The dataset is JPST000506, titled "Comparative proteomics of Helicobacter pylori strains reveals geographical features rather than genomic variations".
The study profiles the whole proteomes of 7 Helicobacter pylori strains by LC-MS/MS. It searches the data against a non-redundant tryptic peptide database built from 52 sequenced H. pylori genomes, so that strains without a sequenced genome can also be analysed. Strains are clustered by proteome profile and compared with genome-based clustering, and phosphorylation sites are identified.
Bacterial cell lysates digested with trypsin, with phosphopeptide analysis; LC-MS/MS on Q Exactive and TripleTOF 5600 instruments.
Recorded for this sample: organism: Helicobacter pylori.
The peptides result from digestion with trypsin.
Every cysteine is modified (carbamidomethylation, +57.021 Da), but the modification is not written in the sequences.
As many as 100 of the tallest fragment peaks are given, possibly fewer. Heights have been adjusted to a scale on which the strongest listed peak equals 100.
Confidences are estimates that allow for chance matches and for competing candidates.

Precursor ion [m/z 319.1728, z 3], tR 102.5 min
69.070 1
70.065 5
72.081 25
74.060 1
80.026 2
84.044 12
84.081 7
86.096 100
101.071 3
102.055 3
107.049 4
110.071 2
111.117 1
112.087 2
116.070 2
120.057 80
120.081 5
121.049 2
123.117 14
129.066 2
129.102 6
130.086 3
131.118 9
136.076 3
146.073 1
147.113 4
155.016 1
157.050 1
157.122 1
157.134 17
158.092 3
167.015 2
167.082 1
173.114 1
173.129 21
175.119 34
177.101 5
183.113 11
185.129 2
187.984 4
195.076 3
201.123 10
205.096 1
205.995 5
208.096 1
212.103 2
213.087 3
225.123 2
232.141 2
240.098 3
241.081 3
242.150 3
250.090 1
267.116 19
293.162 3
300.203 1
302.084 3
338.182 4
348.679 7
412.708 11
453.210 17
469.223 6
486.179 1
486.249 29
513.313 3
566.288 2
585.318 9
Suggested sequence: QLEVMAHK, probability 90%
PTMs: none
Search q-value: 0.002
Protein: Ribosomal RNA small subunit methyltransferase E (AA973_04795, A0A1A9H9J4)
Species: Helicobacter pylori
Measured neutral mass: 954.497 Da
Ions assigned: y1+ at 147.11, y1++ at 74.06, y4+ at 486.25, y5+ at 585.32, y5++ at 293.16, b2+ at 242.15, y1-H2O+ at 129.10, y1-NH3+ at 130.09, y3-NH3+ at 338.18, y4-NH3+ at 469.22, y6-H2O++ at 348.68, b2-NH3+ at 225.12, a1+ at 101.07, immonium V at 72.08, immonium E-H2O at 84.04, immonium K-NH3 at 84.08, immonium L/I at 86.10, immonium E at 102.06, immonium H at 110.07